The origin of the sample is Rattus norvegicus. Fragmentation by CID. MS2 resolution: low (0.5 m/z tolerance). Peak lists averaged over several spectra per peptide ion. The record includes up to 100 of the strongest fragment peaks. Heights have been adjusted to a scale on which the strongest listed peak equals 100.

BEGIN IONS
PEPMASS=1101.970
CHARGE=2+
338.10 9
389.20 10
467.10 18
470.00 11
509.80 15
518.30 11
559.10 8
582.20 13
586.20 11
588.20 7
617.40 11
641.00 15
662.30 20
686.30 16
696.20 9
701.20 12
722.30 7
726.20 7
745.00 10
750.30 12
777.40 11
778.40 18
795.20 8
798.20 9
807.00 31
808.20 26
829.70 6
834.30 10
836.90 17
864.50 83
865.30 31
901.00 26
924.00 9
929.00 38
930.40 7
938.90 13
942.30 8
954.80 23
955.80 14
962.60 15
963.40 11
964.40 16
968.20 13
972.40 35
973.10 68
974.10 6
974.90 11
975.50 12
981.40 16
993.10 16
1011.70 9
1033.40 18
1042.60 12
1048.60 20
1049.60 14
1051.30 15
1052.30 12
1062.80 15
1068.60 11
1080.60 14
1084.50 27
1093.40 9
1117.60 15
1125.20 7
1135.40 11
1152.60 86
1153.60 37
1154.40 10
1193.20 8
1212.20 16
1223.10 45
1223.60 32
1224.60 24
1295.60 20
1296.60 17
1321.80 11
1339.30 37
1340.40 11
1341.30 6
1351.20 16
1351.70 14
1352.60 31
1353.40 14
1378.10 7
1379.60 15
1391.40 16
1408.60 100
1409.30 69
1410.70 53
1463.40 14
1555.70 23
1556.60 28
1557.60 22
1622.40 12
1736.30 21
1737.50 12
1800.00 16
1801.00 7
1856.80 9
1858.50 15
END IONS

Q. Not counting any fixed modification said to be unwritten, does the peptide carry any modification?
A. Yes, the peptide has carbamidomethylation on C2 and carbamidomethylation on C12.

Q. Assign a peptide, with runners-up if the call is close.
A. {"VC(+57.02)SGPFFGGAAC(+57.02)QGPQDEYR": "high"}

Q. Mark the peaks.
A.
338.10,y2
467.10,y3
582.20,y4
777.40,b7-H2O
778.40,y14 2+ or b7-NH3
795.20,b7
834.30,b8-H2O
864.50,y7
929.00,y17 2+
972.40,y18 2+
975.50,y8-NH3
1033.40,b11-H2O
1051.30,b11
1052.30,b11 M+1
1135.40,y9-NH3
1152.60,y9
1153.60,y9 M+1
1223.60,y10
1224.60,y10 M+1
1339.30,b13
1340.40,b13 M+1
1351.70,y12
1379.60,b14-NH3
1408.60,y13
1555.70,y14
1800.00,y16
1801.00,y16 M+1
1856.80,y17

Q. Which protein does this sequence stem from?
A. Adhesion G protein-coupled receptor B1 (Adgrb1, C0HL12), residues 544 to 563.

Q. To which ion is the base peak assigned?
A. The identity of the m/z 1408.60 peak is y13: the last 13 residues (GGAACQGPQDEYR), charge 1+.

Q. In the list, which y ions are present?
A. y2, y3, y4, y7, y9, y10, y12, y13, y14, y16, y17 and y18.